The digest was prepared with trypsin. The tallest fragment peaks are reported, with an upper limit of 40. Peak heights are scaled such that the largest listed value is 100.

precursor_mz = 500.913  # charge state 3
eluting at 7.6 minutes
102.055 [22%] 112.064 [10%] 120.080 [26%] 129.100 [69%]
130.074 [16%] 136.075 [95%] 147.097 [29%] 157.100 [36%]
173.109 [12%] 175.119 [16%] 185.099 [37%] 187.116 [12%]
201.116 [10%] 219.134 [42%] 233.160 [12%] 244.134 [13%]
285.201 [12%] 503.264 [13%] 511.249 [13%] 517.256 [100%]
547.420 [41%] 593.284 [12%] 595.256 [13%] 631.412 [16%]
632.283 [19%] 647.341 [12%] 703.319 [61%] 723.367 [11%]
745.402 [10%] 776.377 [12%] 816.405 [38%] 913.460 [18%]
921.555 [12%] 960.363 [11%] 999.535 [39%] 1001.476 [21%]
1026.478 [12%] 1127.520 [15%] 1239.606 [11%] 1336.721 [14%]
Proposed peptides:
1. YPLTSYEEENKK	90%
Calculated mass: 1499.7144 Da; Matched intensity: 17%; Bonds covered: 4 of 11; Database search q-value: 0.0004; Neutral mass: 1499.717 Da
Labelled peaks:
ion	m/z
Imm-E	102.06
Imm-Y	136.08
y5	647.34
y6	776.38
y8	1026.48
y9	1127.52